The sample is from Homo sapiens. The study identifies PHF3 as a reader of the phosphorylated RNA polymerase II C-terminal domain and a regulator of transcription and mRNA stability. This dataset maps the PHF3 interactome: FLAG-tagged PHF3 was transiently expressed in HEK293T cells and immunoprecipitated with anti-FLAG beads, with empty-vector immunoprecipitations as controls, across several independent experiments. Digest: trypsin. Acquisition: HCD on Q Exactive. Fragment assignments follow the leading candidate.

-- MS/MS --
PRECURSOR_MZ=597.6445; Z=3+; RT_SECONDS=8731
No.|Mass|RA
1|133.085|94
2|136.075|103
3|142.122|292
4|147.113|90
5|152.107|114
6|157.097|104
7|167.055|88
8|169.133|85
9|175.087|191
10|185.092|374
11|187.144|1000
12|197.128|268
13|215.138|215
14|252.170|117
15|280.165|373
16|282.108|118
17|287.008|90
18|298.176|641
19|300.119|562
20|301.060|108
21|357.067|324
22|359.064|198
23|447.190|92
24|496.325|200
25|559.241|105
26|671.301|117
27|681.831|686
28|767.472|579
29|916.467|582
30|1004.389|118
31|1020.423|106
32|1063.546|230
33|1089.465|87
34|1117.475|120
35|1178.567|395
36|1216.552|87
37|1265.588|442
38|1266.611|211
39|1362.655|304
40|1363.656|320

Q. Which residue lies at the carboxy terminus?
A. That is lysine (K).

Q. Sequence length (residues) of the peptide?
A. A total of 16 residues.

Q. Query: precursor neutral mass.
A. The calculation (m/z − 1.00728) × 3 returns 1789.912 Da.

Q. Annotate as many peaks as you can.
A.
147.113 y1
496.325 y4
767.472 y7
916.467 y8
1063.546 y9
1178.567 y10
1265.588 y11
1362.655 y12
681.831 y12(2+)
215.138 b2
197.128 b2-H2O
298.176 b3-H2O
187.144 a2
157.097 internal-PS-CO
185.092 internal-PS
282.108 internal-PSD-H2O
300.119 internal-PSD
447.190 internal-PSDF
1363.656 y12 13C

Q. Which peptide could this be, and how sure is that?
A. {"LTTLPSDFC[Methylthio]GLTHLVK": "near certain"}

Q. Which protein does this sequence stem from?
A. Leucine-rich repeat-containing protein 59 (LRRC59, Q96AG4), residues 51 to 66.

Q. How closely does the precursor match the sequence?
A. Calculated m/z 597.6442 implies an error of +0.6 ppm.

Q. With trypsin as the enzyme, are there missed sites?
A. Zero missed sites.

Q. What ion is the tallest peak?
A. Assignment for m/z 187.144: a2, i.e. the first 2 residues (LT), charge 1+, minus CO.